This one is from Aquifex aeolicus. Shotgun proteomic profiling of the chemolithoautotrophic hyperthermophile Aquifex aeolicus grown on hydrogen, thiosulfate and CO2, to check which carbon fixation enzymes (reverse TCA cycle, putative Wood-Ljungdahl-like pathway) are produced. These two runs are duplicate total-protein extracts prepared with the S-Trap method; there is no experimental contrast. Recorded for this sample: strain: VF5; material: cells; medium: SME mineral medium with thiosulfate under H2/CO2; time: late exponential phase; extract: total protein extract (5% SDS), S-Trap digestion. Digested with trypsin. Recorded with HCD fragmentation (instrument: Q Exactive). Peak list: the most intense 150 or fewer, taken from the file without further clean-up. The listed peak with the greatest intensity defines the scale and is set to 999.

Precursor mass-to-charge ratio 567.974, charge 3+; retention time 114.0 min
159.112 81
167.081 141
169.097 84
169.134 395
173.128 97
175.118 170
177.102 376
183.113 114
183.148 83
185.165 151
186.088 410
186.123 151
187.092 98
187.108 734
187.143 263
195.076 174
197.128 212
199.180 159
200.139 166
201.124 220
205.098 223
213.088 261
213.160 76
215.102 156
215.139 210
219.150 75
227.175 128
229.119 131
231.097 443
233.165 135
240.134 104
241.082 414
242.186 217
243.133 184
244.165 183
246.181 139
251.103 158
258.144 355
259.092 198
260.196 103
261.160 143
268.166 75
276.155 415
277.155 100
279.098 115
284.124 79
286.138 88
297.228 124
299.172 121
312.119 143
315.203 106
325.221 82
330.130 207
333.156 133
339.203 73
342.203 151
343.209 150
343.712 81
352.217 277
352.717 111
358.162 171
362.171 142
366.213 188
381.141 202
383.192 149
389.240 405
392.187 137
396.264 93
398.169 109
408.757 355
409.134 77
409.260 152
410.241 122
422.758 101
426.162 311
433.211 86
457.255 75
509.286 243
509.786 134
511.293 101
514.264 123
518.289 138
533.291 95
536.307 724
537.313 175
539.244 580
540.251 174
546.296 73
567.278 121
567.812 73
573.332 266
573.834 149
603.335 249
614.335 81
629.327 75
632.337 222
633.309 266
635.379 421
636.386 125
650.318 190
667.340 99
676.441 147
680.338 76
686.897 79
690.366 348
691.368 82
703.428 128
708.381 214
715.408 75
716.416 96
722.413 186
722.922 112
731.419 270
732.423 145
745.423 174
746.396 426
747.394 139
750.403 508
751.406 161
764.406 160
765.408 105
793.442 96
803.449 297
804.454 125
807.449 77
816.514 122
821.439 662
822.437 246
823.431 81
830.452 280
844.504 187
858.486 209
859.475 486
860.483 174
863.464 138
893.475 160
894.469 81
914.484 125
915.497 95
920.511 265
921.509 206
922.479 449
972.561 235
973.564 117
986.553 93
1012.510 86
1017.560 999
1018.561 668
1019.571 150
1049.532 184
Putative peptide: EEANLKPVADVFLEK, almost certain
Molecular formula: C77H124N18O25
Calculated monoisotopic mass: 1700.8985 Da
Explained intensity: 39%
Bonds covered: 11 of 14
Organism: Aquifex aeolicus
Precursor neutral mass: 1700.900 Da
Termini: one end was not made by the enzyme
Fragment matches: 231.10 a2, 241.08 b2-H2O, 258.14 y2-H2O, 259.09 b2, 268.17 int. PVA, 276.16 y2, 286.14 int. VAD, 299.17 int. ANL, 312.12 b3-H2O, 325.22 int. KPV, 330.13 b3, 362.17 int. DVF, 383.19 b7-NH3++, 389.24 y3, 396.26 int. KPVA, 426.16 b4-H2O, 433.21 int. ADVF, 509.29 y9++, 509.79 y9++ M+1, 536.31 y4, 537.31 y4 M+1, 539.24 b5-H2O, 540.25 b5-H2O M+1, 573.33 y10++, 573.83 y10++ M+1, 629.33 int. PVADVF, 635.38 y5, 636.39 y5 M+1, 667.34 b6-H2O, 686.90 y12++, 722.41 y13++, 750.40 y6, 751.41 y6 M+1, 821.44 y7, 822.44 y7 M+1, 863.46 b8-H2O, 920.51 y8, 921.51 y8 M+1, 1017.56 y9, 1018.56 y9 M+1, 1019.57 y9 M+2, 1049.53 b10-H2O